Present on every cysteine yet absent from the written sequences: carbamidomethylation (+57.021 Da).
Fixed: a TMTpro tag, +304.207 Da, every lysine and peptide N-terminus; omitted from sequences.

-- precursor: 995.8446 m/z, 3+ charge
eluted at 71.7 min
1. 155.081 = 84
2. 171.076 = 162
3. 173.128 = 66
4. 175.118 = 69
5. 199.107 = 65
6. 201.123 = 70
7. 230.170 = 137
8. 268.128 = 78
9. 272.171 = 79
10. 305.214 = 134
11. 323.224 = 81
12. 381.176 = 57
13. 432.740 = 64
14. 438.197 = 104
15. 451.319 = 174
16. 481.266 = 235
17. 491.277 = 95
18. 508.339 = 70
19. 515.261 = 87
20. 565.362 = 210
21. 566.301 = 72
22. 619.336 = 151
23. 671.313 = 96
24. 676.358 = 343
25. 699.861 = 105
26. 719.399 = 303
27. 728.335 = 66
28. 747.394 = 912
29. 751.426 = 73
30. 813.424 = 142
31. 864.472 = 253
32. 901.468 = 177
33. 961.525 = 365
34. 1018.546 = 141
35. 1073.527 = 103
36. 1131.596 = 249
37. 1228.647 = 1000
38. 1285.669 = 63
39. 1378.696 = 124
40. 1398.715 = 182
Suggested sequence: GEQGAPGPSGFQGLP(ox)GPP(ox)GPP(ox)GEGGK
Probability correct: 90%
Molecular formula: C118[13C]14H203N31[15N]4O43; Precursor mass error: -0.2 ppm; Share of listed intensity explained: 83%; Cleavages seen: 16 of 25; From protein: Collagen alpha-1(II) chain (Col2a1, P28481); Protein's organism: Mus musculus; Neutral mass: 2984.512 Da; Residues the ladder does not order: G1-E2, P6-G7, P8-L14, G22-E23
Fragment annotation: 155.081: int. PG, 171.076: int. P(ox)G, 268.128: int. P(ox)GP, 305.214: intact tag, 381.176: int. P(ox)GPP(ox), 432.740: y6²⁺, 438.197: int. P(ox)GPP(ox)G, 451.319: y1, 481.266: y7²⁺, 491.277: b2, 508.339: y2, 565.362: y3, 566.301: y9²⁺, 619.336: b3, 676.358: b4, 699.861: y12²⁺, 719.399: a5, 747.394: b5, 751.426: y5, 864.472: y6, 901.468: b7, 961.525: y7, 1018.546: y8, 1131.596: y9, 1228.647: y10, 1285.669: y11, 1398.715: y12

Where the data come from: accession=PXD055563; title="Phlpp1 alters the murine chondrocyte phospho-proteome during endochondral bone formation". The sample comes from Mus musculus. Conditions of this sample: material: chondrocytes; extract: total protein (unenriched); fraction: 10. Digestion: trypsin. MS instrument: Orbitrap Fusion Lumos.